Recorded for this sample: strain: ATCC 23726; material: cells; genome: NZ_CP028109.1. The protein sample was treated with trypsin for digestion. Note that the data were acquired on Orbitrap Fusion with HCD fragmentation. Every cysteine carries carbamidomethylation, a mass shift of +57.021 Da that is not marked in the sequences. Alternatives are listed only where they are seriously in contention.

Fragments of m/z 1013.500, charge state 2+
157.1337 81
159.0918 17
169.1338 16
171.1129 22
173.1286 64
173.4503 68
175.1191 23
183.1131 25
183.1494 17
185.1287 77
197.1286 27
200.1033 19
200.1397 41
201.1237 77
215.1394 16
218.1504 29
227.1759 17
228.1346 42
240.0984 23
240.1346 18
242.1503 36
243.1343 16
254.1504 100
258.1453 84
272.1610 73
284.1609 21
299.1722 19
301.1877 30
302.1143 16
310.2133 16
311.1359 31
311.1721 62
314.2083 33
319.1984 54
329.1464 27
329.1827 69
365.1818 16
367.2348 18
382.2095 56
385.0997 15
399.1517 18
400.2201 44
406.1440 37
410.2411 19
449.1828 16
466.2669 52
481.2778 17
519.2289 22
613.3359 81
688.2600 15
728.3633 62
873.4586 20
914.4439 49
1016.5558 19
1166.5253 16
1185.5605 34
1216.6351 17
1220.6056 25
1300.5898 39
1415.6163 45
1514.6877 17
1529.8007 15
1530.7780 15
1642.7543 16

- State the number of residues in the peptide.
  It has 19 residues.

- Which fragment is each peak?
  218.1504 = y2, 319.1984 = y3, 466.2669 = y4, 613.3359 = y5, 728.3633 = y6, 914.4439 = y7, 1185.5605 = y10, 185.1287 = b2, 272.1610 = b3, 200.1397 = y2-H2O, 201.1237 = y2-NH3, 301.1877 = y3-H2O, 254.1504 = b3-H2O, 367.2348 = b4-H2O, 157.1337 = a2, 228.1346 = int. GAV, 240.1346 = int. SLG-H2O, 242.1503 = int. LGA, 258.1453 = int. SLG, 314.2083 = int. ISL, 329.1464 = int. VDN, 329.1827 = int. SLGA, 449.1828 = int. WDF, 159.0918 = Imm-W

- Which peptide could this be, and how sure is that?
  AISLGAVDNGDVWDFFTAK, 98%